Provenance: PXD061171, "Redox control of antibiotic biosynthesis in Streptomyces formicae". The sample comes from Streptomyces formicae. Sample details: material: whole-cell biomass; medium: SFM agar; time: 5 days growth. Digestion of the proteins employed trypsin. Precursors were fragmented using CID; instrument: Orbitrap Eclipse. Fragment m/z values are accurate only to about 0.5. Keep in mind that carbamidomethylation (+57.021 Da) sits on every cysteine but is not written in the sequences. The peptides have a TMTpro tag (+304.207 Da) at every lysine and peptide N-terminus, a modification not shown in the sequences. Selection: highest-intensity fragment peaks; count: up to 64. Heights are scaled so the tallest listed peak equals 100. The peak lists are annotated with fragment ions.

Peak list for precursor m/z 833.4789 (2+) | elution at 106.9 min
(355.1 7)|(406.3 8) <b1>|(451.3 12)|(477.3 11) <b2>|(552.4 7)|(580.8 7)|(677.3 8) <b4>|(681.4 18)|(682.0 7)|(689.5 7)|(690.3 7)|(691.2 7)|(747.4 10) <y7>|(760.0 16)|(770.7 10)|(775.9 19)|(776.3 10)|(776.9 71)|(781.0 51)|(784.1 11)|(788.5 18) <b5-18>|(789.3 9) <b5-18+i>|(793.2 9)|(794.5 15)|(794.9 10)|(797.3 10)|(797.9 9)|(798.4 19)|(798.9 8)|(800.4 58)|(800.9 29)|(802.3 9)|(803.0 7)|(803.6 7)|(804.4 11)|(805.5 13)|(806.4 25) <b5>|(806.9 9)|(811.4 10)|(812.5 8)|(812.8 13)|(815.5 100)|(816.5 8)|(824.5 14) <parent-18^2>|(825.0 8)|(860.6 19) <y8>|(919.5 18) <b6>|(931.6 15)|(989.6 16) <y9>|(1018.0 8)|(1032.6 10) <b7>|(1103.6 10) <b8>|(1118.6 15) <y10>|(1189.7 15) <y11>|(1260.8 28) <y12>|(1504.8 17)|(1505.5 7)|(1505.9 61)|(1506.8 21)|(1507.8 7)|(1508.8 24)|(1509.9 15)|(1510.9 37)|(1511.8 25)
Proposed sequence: TAAEEILAGLFAR
Chance of being right: 99%
Modifications: only the fixed ones | Formula: C69[13C]7H125N17[15N]2O22 | Calculated monoisotopic mass: 1664.9422 Da | Share of listed intensity explained: 21% | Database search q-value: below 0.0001 | From protein: Siderophore biosynthesis non-ribosomal peptide synthetase modules, Bacillibactin synthetase component F (KY5_0303c, A0A291Q0R2) | Protein positions: 978-990 | Observed mass: 1664.943 Da | Residues the ladder does not order: G9-R13